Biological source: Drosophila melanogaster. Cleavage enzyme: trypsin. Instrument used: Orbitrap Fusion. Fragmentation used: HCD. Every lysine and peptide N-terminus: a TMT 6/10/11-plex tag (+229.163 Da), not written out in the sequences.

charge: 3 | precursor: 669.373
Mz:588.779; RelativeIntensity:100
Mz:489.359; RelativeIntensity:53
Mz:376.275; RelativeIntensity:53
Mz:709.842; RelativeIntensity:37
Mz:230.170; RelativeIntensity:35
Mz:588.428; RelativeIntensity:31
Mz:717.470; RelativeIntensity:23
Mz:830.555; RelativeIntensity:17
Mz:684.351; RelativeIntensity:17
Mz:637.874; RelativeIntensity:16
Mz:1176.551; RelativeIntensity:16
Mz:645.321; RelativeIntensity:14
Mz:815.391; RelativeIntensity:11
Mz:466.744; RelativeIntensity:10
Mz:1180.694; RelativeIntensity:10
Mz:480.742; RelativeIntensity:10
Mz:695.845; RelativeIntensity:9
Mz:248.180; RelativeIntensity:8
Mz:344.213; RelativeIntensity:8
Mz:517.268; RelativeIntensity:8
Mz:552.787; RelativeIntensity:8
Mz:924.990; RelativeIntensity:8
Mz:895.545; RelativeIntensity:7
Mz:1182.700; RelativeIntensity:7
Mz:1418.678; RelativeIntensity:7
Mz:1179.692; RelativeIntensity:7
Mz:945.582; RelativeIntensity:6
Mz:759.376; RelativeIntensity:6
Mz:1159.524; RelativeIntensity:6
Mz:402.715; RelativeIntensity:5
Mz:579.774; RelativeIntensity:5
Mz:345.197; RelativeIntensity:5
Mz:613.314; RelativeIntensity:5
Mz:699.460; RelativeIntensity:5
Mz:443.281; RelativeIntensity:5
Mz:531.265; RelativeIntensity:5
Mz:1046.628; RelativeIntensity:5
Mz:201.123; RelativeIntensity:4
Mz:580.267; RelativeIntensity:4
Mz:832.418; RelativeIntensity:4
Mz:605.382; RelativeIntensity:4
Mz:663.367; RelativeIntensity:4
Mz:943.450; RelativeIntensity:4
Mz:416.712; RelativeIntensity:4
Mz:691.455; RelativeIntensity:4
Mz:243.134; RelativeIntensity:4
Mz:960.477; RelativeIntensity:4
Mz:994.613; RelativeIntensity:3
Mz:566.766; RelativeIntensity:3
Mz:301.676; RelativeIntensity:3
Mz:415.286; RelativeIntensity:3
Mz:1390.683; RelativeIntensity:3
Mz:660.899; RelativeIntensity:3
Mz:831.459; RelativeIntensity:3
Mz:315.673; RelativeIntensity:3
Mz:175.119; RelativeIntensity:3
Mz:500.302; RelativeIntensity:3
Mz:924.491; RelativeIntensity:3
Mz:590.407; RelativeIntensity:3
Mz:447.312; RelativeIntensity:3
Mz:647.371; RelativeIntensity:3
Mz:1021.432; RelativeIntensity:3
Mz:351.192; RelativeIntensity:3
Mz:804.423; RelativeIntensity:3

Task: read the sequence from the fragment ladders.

With a charge of 3+, the precursor at m/z 669.373 amounts to 2005.097 Da as a neutral molecule.

y ladder as read from the C-terminus, with water plus a proton (19.018) as the base:
y1 376.275: +357.257 = K(+229.16)
y2 489.359: +113.084 = L/I
y3 588.428: +99.069 = V
y4 717.470: +129.042 = E
y5 830.555: +113.085 = L/I
y6 945.582: +115.027 = D
y7 1046.628: +101.046 = T
The last y ion falls 959.48 short of MH+, which corresponds to an unread stretch

b ladder as read from the N-terminus, with a proton (1.007) as the base:
b1 345.197: +344.190 = D with the terminal +229.16
b ion 832.418: +487.221 = an unread stretch
b ion 960.477: +128.059 = Q
b ion 1176.551: +216.074 = a gap that fits C + L/I, or D + T, or E + S (order open)
b ion 1418.678: +242.127 = a gap that fits E + L/I (order open)
(MH+ - H2O) less the final b ion: 569.42 = an unread stretch

These steps get as far as D<487.221>QTDLEVLK, leaving the gaps open. L is written for L/I.

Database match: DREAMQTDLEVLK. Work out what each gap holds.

The gap of 487.221 is REAM, calculated 487.221.
The peptide's calculated mass is 2005.092 Da.

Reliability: 0.99
Fragment assignments: 230.17 is whole tag, 243.13 is int LE, 315.67 is b3(2+), 345.20 is b1, 351.19 is b4(2+), 376.28 is y1, 416.71 is b5(2+), 480.74 is b6(2+), 489.36 is y2, 531.27 is b7(2+), 579.77 is b8-18(2+), 580.27 is b8-17(2+), 588.43 is y3, 588.78 is b8(2+), 613.31 is b3-17, 645.32 is b9(2+), 663.37 is p-18(3+), 684.35 is b4-17, 699.46 is y4-18, 709.84 is b10(2+), 717.47 is y4, 759.38 is b11(2+), 804.42 is a5, 815.39 is b5-17, 830.56 is y5, 831.46 is y12(2+), 832.42 is b5, 943.45 is b6-17, 945.58 is y6, 960.48 is b6, 1046.63 is y7, 1159.52 is b8-17, 1176.55 is b8, 1390.68 is a10, 1418.68 is b10
Likely also present: NVGFTTLK/2 at m/z 669.41, with 443.28 is b2, 500.30 is b3, 590.41 is y3, 647.37 is b4, 691.46 is y4, 895.55 is y6, 994.61 is y7